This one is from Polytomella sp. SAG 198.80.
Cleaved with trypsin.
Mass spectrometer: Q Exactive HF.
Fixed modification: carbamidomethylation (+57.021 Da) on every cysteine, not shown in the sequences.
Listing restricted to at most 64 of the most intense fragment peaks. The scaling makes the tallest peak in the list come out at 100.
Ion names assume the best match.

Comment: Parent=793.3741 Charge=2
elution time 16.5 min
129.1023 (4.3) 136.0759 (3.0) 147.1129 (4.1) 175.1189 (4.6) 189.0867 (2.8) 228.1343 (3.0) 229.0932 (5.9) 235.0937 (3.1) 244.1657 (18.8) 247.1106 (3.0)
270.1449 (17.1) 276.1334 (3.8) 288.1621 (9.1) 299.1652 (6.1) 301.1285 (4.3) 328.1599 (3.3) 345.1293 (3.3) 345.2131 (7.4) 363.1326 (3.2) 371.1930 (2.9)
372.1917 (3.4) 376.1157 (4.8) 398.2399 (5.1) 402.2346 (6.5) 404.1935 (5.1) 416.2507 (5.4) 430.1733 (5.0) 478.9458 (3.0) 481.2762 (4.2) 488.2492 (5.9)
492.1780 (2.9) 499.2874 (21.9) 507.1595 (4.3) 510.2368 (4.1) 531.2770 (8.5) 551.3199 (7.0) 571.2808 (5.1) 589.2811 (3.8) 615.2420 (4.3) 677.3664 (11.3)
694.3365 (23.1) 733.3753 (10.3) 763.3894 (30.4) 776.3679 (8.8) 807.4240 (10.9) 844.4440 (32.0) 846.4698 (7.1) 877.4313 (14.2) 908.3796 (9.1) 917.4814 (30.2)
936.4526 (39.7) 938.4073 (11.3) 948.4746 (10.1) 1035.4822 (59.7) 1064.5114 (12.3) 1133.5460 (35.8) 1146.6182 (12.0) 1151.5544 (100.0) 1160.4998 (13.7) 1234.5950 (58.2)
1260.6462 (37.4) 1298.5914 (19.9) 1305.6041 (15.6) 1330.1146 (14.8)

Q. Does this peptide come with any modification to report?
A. Yes, list oxidation on M4.

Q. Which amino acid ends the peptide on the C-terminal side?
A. K = lysine.

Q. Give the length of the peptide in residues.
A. 14 residues long.

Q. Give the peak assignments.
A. 147.11 [y1]; 244.17 [y2]; 345.21 [y3]; 416.25 [y4]; 531.28 [y5]; 694.34 [y6]; 807.42 [y7]; 1151.55 [y10]; 1298.59 [y11]; 189.09 [b2]; 129.10 [y1-H2O]; 398.24 [y4-H2O]; 1133.55 [y10-H2O]; 1234.60 [y11-CH4SO]; 270.14 [b3-H2O]; 371.19 [b4-CH4SO]; 363.13 [internal-M(ox)SQ]; 492.18 [internal-M(ox)SQE]; 136.08 [imm(Y)]

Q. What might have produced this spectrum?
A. STVM(ox)SQELYDATPK
Chance of being right: 0.99

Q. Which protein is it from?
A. ER membrane protein complex subunit 1 (PPAR00522_LOCUS2345, A0A7S0YEE3, Polytomella parva), residues 846 to 859; number of other genes with the same peptide: 1.